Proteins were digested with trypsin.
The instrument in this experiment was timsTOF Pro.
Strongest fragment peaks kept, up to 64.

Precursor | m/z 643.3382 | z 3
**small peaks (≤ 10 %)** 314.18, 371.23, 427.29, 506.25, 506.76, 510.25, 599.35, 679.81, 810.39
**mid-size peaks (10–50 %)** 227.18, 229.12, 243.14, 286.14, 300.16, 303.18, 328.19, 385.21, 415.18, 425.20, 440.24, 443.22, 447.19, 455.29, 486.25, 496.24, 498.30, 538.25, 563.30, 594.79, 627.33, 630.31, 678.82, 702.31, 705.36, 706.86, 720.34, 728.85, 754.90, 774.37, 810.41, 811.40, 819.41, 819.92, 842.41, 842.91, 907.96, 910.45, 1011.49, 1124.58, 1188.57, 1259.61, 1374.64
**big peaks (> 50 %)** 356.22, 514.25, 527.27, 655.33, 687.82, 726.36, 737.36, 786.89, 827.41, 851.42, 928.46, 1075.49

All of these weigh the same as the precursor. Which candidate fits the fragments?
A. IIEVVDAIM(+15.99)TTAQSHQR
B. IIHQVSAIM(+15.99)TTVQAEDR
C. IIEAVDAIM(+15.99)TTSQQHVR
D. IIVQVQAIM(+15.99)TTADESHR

A: IIEVVDAIM(+15.99)TTAQSHQR. How many b and y ions does each candidate match? 22 for A, 4 for B, 5 for C and 3 for D.

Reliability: secure
Fragment ions: [(227.18, "b(2)"), (229.12, "EV internal"), (243.14, "IE internal"), (286.14, "VDA internal"), (300.16, "DAI internal"), (303.18, "y(2)"), (356.22, "b(3)"), (385.21, "VVDA internal"), (427.29, "a(4)"), (440.24, "y(3)"), (443.22, "EVVD internal"), (447.19, "DAIM(+15.99) internal"), (455.29, "b(4)"), (506.25, "y(9)-CH4SO++"), (510.25, "y(4)-NH3"), (527.27, "y(4)"), (538.25, "y(9)++"), (594.79, "y(10)++"), (630.31, "y(11)++"), (655.33, "y(5)"), (678.82, "y(12)-H2O++"), (687.82, "y(12)++"), (705.36, "y(13)-CH4SO++"), (726.36, "y(6)"), (728.85, "y(13)-NH3++"), (737.36, "y(13)++"), (754.90, "y(14)-CH4SO++"), (786.89, "y(14)++"), (810.39, "y(7)-NH3"), (819.41, "y(15)-CH4SO++"), (819.92, "y(15)-CH4SO++ 13C"), (827.41, "y(7)"), (842.41, "y(15)-H2O++"), (842.91, "y(15)-NH3++"), (851.42, "y(15)++"), (907.96, "y(16)++"), (910.45, "y(8)-H2O"), (928.46, "y(8)"), (1011.49, "y(9)-CH4SO"), (1075.49, "y(9)"), (1124.58, "y(10)-CH4SO"), (1188.57, "y(10)"), (1259.61, "y(11)"), (1374.64, "y(12)")]